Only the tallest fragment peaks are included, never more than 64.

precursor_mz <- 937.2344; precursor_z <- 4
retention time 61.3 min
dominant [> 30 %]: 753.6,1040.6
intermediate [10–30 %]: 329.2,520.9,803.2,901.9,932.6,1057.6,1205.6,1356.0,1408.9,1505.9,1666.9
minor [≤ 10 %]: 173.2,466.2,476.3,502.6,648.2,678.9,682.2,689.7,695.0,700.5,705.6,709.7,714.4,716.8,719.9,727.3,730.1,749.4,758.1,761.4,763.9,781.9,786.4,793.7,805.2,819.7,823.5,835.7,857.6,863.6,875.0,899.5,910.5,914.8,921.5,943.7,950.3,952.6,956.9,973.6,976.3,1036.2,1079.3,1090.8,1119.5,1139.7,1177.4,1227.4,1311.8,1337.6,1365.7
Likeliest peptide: SIQFVDWC[Carbamidomethyl]PTGFKVGINYQPPTAVPGGDLAKVQR (90%)
Mods: carbamidomethylation on C8 | Precursor mass error: -0.0 ppm | Matched intensity: 44% | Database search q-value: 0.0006 | Organism: Pogona vitticeps | Observed mass: 3744.908 Da | Order not fixed by the main ion series: S1-Q3, V5-C8, P9-Q19, T22-A23, G26-D28, L29-R34
Fragment matches: 173.2 = a(2), 329.2 = b(3), 476.3 = b(4), 520.9 = y(10)++, 714.4 = y(6), 753.6 = y(15)++, 943.7 = y(9), 1040.6 = y(10), 1139.7 = y(11), 1311.8 = y(13), 1356.0 = y(26)++, 1408.9 = y(14), 1505.9 = y(15)

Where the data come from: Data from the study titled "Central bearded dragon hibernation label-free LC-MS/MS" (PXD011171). Source organism: Pogona vitticeps. Protein cleavage by trypsin. The experiment used Orbitrap Fusion Lumos as its mass spectrometer. Fragment tolerance: 0.5 m/z.